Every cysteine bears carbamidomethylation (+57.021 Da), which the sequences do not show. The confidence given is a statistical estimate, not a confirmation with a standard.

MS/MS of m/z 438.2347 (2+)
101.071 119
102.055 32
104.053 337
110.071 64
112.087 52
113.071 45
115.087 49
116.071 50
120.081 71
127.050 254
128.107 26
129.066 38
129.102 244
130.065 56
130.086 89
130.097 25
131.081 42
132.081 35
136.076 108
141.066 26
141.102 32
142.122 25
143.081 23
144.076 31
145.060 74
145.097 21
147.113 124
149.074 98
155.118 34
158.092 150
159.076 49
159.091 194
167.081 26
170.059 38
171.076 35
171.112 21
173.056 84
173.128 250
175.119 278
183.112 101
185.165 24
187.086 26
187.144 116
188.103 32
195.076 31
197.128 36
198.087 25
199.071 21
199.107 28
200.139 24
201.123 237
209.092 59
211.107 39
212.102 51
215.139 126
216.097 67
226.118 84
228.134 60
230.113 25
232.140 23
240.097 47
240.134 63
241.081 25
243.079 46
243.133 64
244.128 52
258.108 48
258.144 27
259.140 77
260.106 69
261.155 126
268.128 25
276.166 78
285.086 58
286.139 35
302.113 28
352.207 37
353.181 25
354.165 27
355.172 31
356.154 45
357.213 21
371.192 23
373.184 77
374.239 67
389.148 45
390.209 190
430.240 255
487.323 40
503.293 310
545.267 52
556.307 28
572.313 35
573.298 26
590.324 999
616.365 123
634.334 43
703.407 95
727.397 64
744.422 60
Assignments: 101.071: immonium Q | 102.055: immonium E | 104.053: immonium M | 129.102: y1-H2O | 130.086: y1-NH3 | 147.113: y1 | 243.079: b2-NH3 | 244.128: y2-NH3 | 260.106: b2 | 261.155: y2 | 357.213: y3-NH3 | 374.239: y3 | 389.148: b3 | 487.323: y4 | 616.365: y5 | 727.397: y6-NH3 | 744.422: y6
Peptide: MQEILNK 99%
Formula: C37H66N10O12S
Theoretical neutral mass: 874.4582 Da
Error: -3.9 ppm
Matched intensity: 20%
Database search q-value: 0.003
Species: Brugia malayi
Measured neutral mass: 874.455 Da
Order taken from the database: none

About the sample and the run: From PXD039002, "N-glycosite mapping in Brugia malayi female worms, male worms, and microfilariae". Species: Brugia malayi. Sample conditions: material: microfilariae; time: microfilariae; treatment: PNGase F deglycosylation in 18O water; extract: total tryptic peptides (no enrichment). The protein sample was treated with trypsin for digestion. Instrument and fragmentation method: Q Exactive, HCD.